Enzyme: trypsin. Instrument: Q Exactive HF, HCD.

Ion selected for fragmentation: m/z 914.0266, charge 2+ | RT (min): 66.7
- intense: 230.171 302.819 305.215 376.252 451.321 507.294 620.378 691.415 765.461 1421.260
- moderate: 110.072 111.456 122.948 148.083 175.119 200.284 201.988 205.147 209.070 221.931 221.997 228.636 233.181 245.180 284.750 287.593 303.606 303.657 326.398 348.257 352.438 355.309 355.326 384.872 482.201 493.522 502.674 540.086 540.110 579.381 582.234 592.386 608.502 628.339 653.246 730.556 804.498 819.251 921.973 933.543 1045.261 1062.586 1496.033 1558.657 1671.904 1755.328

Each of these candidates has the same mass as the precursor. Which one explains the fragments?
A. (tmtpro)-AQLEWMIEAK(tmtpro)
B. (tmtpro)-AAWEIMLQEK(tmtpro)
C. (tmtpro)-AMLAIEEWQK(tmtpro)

C; (tmtpro)-AMLAIEEWQK(tmtpro). How many b and y ions match? 2 for A, 2 for B and 10 for C.

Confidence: very high
Fragment assignments: 305.215 = whole tag; 348.257 = a1; 376.252 = b1; 451.321 = y1; 507.294 = b2; 579.381 = y2; 592.386 = a3; 620.378 = b3; 691.415 = b4; 765.461 = y3; 804.498 = b5; 933.543 = b6; 1062.586 = b7